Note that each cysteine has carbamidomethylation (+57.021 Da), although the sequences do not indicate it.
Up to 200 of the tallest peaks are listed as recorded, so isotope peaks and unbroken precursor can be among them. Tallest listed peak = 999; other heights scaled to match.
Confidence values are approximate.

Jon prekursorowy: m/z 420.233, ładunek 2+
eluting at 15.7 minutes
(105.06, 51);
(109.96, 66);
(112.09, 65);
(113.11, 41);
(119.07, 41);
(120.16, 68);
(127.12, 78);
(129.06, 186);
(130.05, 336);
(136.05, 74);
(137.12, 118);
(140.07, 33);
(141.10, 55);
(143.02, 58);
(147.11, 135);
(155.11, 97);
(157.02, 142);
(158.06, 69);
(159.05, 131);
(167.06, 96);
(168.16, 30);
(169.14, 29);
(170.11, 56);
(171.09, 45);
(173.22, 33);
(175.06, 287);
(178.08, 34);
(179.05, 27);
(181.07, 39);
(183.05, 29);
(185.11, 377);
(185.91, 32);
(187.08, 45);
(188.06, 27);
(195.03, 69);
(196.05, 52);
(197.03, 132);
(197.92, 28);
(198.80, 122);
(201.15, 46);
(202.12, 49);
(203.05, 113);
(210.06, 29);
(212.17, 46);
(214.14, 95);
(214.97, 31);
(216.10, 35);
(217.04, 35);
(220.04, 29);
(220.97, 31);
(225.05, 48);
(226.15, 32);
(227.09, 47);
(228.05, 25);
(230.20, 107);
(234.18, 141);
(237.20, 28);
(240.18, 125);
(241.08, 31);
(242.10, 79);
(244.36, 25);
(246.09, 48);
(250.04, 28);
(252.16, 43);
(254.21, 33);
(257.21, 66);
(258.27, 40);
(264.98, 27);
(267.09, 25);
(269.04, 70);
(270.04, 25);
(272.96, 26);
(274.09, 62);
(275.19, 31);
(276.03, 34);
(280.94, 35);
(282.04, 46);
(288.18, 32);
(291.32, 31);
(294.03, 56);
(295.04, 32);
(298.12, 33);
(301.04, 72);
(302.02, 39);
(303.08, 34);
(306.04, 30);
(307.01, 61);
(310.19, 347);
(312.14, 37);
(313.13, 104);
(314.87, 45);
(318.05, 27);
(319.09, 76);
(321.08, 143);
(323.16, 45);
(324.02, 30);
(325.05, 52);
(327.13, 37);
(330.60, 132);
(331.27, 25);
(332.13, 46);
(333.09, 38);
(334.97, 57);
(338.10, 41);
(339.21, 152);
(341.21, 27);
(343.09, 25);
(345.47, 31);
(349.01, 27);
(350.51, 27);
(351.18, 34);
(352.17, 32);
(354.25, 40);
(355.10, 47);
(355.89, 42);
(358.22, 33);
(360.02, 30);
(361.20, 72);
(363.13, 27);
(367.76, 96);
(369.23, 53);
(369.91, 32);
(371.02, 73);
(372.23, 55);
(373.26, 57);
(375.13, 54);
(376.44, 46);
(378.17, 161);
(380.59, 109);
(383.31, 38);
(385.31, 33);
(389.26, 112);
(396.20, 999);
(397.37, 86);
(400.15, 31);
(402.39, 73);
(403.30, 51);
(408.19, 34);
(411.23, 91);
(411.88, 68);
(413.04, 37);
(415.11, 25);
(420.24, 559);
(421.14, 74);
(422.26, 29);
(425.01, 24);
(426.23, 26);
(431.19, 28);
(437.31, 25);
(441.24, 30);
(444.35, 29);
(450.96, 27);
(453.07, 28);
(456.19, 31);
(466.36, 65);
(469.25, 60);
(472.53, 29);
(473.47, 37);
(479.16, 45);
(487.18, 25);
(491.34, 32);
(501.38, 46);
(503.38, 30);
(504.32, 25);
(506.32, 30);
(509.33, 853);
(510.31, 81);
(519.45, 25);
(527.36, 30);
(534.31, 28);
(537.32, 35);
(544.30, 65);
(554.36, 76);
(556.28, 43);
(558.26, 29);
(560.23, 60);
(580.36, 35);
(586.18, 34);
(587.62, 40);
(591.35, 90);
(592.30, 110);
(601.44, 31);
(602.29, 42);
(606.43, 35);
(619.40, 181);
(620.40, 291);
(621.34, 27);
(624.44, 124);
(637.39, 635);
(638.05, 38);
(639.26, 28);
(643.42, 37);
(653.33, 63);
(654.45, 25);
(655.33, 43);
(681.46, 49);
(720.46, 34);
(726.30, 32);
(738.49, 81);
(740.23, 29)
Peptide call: TTQLGPGR(+10.01) (prob. 0.99)
Modified residues: a heavy SILAC label on R8 | Formula: C28[13C]6H60N8[15N]4O12 | Monoisotopic mass: 838.4536 Da | Cleavages seen: 7 of 7 | Residues the ladder does not order: none
Peaks accounted for:
185.11	y1
242.10	y2
339.21	y3
396.20	y4
198.80	y4++
509.33	y5
637.39	y6
738.49	y7
203.05	b2
655.33	b7
167.06	y1-H2O
313.13	b3-H2O
175.06	a2
411.23	prec-H2O++
397.37	y4 13C
510.31	y5 13C

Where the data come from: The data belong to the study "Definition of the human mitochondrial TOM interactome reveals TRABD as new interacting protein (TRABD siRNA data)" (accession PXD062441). The biological source of the sample is Homo sapiens. SILAC-labelled HEK293 Flp-In T-REx cells, siRNA knockdown for 72 h, equal lysate amounts mixed, urea lysis, reduction/alkylation, tryptic in-solution digestion; Vanquish Neo UHPLC coupled to Orbitrap Ascend Tribrid. Sample details: strain: HEK293 Flp-In T-REx; material: whole cell lysate; medium: SILAC DMEM high glucose with 10% dialyzed FBS; time: 72 h after siRNA transfection; silac mix: TRABD siRNA versus non-targeting siRNA. Proteins were cut into peptides with trypsin. MS2 spectra: HCD, acquired on Orbitrap Ascend. Fragment m/z values are accurate only to about 0.5.